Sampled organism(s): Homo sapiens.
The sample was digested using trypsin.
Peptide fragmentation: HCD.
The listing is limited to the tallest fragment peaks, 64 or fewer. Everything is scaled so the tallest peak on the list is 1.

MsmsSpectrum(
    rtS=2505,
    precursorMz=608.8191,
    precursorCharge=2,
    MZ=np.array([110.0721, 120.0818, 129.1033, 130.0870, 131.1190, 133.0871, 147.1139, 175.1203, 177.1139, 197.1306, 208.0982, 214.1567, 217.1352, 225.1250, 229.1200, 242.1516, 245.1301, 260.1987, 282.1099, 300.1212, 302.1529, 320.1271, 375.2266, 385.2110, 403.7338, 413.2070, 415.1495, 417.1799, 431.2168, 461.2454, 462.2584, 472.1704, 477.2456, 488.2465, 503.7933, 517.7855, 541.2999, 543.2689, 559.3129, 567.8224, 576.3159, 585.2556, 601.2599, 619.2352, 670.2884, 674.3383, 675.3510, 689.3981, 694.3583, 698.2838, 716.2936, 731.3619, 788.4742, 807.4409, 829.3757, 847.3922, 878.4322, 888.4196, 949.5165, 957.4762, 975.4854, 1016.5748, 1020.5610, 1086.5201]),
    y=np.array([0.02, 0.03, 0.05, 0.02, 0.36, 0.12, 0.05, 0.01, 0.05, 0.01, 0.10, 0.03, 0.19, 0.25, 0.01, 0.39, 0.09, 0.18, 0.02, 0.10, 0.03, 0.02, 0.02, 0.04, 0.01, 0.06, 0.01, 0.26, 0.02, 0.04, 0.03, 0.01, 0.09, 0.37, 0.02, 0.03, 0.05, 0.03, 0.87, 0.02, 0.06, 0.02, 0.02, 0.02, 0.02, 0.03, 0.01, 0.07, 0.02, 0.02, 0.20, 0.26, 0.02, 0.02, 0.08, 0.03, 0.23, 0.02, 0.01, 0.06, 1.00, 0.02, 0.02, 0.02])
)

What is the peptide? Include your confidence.
* LQPFGDPSDLK	confident

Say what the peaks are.
975.4854 (y9+); 559.3129 (y5+); 242.1516 (b2+); 488.2465 (y9++); 731.3619 (y7+); 417.1799 (internal PFGD); 225.1250 (b2-NH3+); 878.4322 (y8+); 217.1352 (internal PF-CO); 260.1987 (y2+); 300.1212 (internal DPS); 245.1301 (internal PF); 413.2070 (internal PSDL); 957.4762 (y9-H2O+); 147.1139 (y1+); 129.1033 (y1-H2O+); 541.2999 (y5-H2O+); 214.1567 (a2+); 674.3383 (y6+); 120.0818 (immonium F); 543.2689 (y10-H2O++); 302.1529 (internal PFG); 462.2584 (y4+); 375.2266 (y3+); 130.0870 (y1-NH3+); 320.1271 (internal FGD); 1086.5201 (y10-NH3+); 282.1099 (internal DPS-H2O); 229.1200 (internal DL); 415.1495 (internal DPSD)

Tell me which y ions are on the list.
y1, y2, y3, y4, y5, y6, y7, y8 and y9.